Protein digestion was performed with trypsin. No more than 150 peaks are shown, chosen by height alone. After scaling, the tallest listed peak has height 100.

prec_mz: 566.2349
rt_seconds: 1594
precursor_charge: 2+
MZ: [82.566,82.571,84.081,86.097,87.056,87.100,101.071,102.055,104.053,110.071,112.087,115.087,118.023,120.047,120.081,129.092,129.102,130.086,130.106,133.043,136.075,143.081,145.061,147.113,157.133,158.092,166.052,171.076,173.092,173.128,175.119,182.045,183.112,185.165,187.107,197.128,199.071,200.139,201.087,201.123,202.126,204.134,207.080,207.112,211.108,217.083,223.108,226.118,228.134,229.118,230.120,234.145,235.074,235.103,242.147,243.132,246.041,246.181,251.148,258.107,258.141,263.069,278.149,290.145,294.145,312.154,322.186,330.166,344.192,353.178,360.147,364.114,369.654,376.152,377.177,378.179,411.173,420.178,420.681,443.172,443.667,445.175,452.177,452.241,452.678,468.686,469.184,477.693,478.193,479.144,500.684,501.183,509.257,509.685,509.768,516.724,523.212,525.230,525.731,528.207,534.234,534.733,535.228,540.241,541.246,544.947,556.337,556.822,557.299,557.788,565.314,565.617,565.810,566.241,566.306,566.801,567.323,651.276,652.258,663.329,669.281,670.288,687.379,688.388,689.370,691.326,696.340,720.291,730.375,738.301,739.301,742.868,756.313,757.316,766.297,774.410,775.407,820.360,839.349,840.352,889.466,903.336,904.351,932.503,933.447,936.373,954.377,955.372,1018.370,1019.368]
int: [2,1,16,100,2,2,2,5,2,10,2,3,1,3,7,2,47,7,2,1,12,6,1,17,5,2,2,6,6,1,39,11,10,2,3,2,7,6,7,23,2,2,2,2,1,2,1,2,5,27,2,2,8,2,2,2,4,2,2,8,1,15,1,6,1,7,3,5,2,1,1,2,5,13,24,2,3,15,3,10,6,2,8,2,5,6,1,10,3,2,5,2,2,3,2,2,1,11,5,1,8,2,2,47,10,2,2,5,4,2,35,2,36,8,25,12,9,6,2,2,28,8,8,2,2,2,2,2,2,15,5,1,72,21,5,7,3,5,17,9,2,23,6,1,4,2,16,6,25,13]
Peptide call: LDM(+15.99)SEYSDR
Assignment confidence: 99%
Also possible: none close
Mods: oxidation on M3
Error: +0.2 ppm
Share of listed intensity explained: 58%
Bonds covered: 8 of 8
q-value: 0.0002
Neutral mass: 1130.455 Da
Explained peaks:
* 175.119 = y1
* 290.145 = y2
* 377.177 = y3
* 540.241 = y4
* 669.281 = y5
* 756.313 = y6
* 452.177 = y7++
* 1018.370 = y8
* 509.685 = y8++
* 229.118 = b2
* 376.152 = b3
* 158.092 = y1-NH3
* 360.147 = y3-NH3
* 523.212 = y4-NH3
* 651.276 = y5-H2O
* 652.258 = y5-NH3
* 738.301 = y6-H2O
* 369.654 = y6-H2O++
* 839.349 = y7-CH4SO
* 420.178 = y7-CH4SO++
* 443.172 = y7-H2O++
* 443.667 = y7-NH3++
* 954.377 = y8-CH4SO
* 477.693 = y8-CH4SO++
* 500.684 = y8-H2O++
* 211.108 = b2-H2O
* 312.154 = b3-CH4SO
* 445.175 = b4-H2O
* 201.123 = a2
* 534.234 = p-CH4SO++
* 199.071 = internal SE-H2O
* 207.080 = internal M(+15.99)S-CO
* 217.083 = internal SE
* 235.074 = internal M(+15.99)S
* 263.069 = internal DM(+15.99)
* 364.114 = internal M(+15.99)SE
* 479.144 = internal DM(+15.99)SE
* 86.097 = immonium L/I
* 102.055 = immonium E
* 104.053 = immonium M
* 112.087 = immonium R-NH3
* 136.075 = immonium Y
* 87.100 = immonium L/I iso1
* 202.126 = a2 iso1
* 230.120 = b2 iso1
* 378.179 = y3 iso1
* 420.681 = y7-CH4SO++ iso1
* 452.678 = y7++ iso1
* 478.193 = y8-CH4SO++ iso1
* 501.183 = y8-H2O++ iso1
* 534.733 = p-CH4SO++ iso1
* 541.246 = y4 iso1
* 670.288 = y5 iso1
* 739.301 = y6-H2O iso1
* 757.316 = y6 iso1
* 840.352 = y7-CH4SO iso1
* 1019.368 = y8 iso1